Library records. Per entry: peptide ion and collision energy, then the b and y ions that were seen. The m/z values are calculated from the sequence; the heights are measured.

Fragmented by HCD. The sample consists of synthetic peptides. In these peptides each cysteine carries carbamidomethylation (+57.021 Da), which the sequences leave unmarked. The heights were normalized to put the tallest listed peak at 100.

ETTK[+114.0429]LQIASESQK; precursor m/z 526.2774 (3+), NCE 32
147.1128[5] "y1"
231.0975[4] "b2"
275.1714[6] "y2"
289.6426[1] "y5++"
325.1612[2] "y6++"
344.1872[6] "b5++"
362.2034[22] "y3"
381.7032[1] "y7++"
491.2460[10] "y4"
574.2831[1] "b4"
578.2780[64] "y5"
623.3435[2] "y10++"
649.3151[100] "y6"
673.8674[3] "y11++"
687.3672[5] "b5"
762.3992[51] "y7"
815.4258[8] "b6"
890.4578[8] "y8"
1003.5419[5] "y9"

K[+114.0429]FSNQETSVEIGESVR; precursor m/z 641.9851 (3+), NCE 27
175.1190[5] "y1"
274.1874[3] "y2"
330.6874[4] "y6++"
360.1772[3] "b5++"
361.2194[12] "y3"
390.2136[5] "b2"
424.6985[8] "b6++"
444.7429[2] "y8++"
475.2223[7] "b7++"
477.2456[2] "b3"
490.2620[13] "y4"
518.7383[4] "b8++"
547.2834[100] "y5"
568.2725[4] "b9++"
591.2885[5] "b4"
632.7938[7] "b10++"
660.3675[62] "y6"
719.3471[14] "b5"
789.4101[81] "y7"
848.3897[13] "b6"
888.4785[20] "y8"
949.4374[8] "b7"
975.5106[23] "y9"
1036.4694[13] "b8"
1076.5582[13] "y10"
1135.5378[7] "b9"
1205.6008[2] "y11"
1264.5804[12] "b10"

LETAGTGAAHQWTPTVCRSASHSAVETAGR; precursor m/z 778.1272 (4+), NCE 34
175.1190[14] "y1"
243.1339[63] "b2"
344.1816[22] "b3"
404.2252[7] "y4"
533.2678[12] "y5"
632.3362[10] "y6"
703.3734[10] "y7"
744.8522[8] "y14++"
772.3835[7] "b9"
780.0417[19] "y21+++"
790.4053[12] "y8"
846.4069[23] "y24+++"
893.4366[100] "y17++"
899.0966[26] "y26+++"
922.7757[22] "y27+++"
943.9605[41] "y18++"
956.4583[74] "y28+++"
1037.0001[66] "y19++"
1037.5011[81] "b11"
1092.0186[8] "b21++"
1101.0294[48] "y20++"
1169.5590[33] "y21++"
1205.0775[15] "y22++"

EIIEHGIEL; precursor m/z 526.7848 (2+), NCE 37
132.1019[73] "y1"
243.1339[100] "b2"
568.3090[20] "y5"
679.3409[57] "b6"
792.4250[16] "b7"
810.4356[21] "y7"
921.4677[6] "b8"

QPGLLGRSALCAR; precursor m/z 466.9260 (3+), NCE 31
175.1190[12] "y1"
226.1186[1] "b2"
246.1561[2] "y2"
260.1390[1] "y4++"
396.2242[1] "b4"
406.1867[7] "y3"
417.2242[4] "y7++"
445.7349[89] "y8++"
502.2769[100] "y9++"
519.2708[8] "y4"
558.8190[8] "y10++"
587.3297[97] "y11++"
590.3079[7] "y5"
612.8295[2] "b12++"
635.8561[9] "y12++"
677.3399[8] "y6"

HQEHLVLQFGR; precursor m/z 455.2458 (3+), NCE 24
175.1190[2] "y1"
232.1404[5] "y2"
254.1373[2] "y4++"
266.1248[6] "b2"
266.6168[34] "b4++"
310.6794[7] "y5++"
323.1588[100] "b5++"
360.2136[2] "y6++"
372.6930[66] "b6++"
379.2088[25] "y3"
395.1674[5] "b3"
416.7556[3] "y7++"
429.2350[15] "b7++"
485.2851[2] "y8++"
493.2643[8] "b8++"
507.2674[47] "y4"
532.2263[62] "b4"
549.8063[2] "y9++"
613.8356[4] "y10++"
620.3515[87] "y5"
645.3104[19] "b5"
719.4199[36] "y6"
744.3787[8] "b6"
832.5040[5] "y7"
857.4628[2] "b7"

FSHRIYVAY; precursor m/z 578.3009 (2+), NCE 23
182.0812[29] "y1"
235.1077[3] "b2"
253.1183[37] "y2"
352.1867[6] "y3"
372.1666[2] "b3"
402.7112[22] "b6++"
452.2454[71] "b7++"
461.2507[25] "y7++"
487.7640[100] "b8++"
504.7667[10] "y8++"
515.2500[2] "y4"
528.2678[5] "b4"
641.3518[7] "b5"
784.4352[6] "y6"
804.4152[22] "b6"
903.4835[47] "b7"
921.4941[7] "y7"
974.5207[27] "b8"
1008.5261[2] "y8"

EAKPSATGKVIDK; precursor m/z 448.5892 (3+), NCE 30
147.1128[84] "y1"
201.0870[2] "b2"
237.6497[1] "y4++"
262.1397[100] "y2"
329.1819[30] "b3"
375.2238[52] "y3"
426.2347[5] "b4"
435.7376[16] "b9++"
474.2922[14] "y4"
485.2718[46] "b10++"
508.2928[21] "y10++"
513.2667[16] "b5"
541.8138[4] "b11++"
584.3038[4] "b6"
599.3273[84] "b12++"
742.3730[7] "b8"
870.4680[18] "b9"
969.5364[23] "b10"

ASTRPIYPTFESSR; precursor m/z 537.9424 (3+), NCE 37
159.0764[6] "b2"
175.1190[23] "y1"
257.1426[13] "b5++"
262.1510[3] "y2"
313.1506[6] "y5++"
313.6847[2] "b6++"
349.1830[54] "y3"
395.2163[2] "b7++"
412.2009[17] "y7++"
416.2252[30] "b4"
478.2256[48] "y4"
513.2780[6] "b5"
625.2940[97] "y5"
626.3621[100] "b6"
726.3417[75] "y6"
770.8914[8] "y13++"
789.4254[99] "b7"
823.3945[79] "y7"
986.4578[2] "y8"
987.5258[8] "b9"
1196.5946[5] "y10"

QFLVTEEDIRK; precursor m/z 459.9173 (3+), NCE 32
147.1128[10] "y1"
208.6526[13] "y3++"
266.1661[8] "y4++"
276.1343[9] "b2"
303.2139[14] "y2"
330.6874[9] "y5++"
389.2183[9] "b3"
395.2087[16] "y6++"
416.2980[88] "y3"
445.7325[100] "y7++"
495.2667[39] "y8++"
531.3250[49] "y4"
551.8088[14] "y9++"
660.3675[91] "y5"
789.4101[58] "y6"
890.4578[76] "y7"
989.5262[11] "y8"

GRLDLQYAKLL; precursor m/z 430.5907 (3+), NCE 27
132.1019[7] "y1"
214.1299[2] "b2"
221.6241[4] "b4++"
245.1860[5] "y2"
278.1661[10] "b5++"
304.1943[6] "y5++"
327.2139[3] "b3"
342.1954[5] "b6++"
368.2236[1] "y6++"
373.2809[17] "y3"
442.2408[100] "b4"
444.3181[27] "y4"
555.3250[59] "b5"
579.8351[6] "b10++"
607.3813[39] "y5"
683.3835[31] "b6"
735.4399[2] "y6"
846.4468[2] "b7"
917.4839[4] "b8"